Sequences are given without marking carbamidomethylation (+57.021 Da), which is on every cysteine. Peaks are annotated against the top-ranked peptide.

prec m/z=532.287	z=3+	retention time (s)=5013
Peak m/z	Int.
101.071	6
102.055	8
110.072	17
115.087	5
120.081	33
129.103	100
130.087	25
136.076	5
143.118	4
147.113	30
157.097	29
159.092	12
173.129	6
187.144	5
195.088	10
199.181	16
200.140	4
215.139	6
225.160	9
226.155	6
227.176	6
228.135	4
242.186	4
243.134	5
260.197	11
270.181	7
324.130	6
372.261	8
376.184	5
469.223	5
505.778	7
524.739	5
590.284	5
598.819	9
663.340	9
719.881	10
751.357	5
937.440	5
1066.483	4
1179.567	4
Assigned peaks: immonium E 102.06, immonium H 110.07, a1 129.10, y1-NH3 130.09, y1 147.11, b1 157.10, immonium W 159.09, int NL-CO 200.14, int LE-CO 215.14, int NL 228.14, a2 242.19, int LE 243.13, y2 260.20, b2 270.18, y9++ 505.78, y10++ 598.82, y11++ 663.34, y12++ 719.88
Interpretation: [Carbamyl]-LLEWHRANSANLK - 0.90
Chemical formula: C70H111N23O20; Backbone bonds with an ion: 6 of 12; Stretches of unproven order: H5-N11

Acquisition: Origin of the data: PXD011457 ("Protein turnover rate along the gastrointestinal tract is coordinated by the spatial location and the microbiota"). Origin (species): Mus musculus. The proteins underwent trypsin digestion. These are HCD spectra.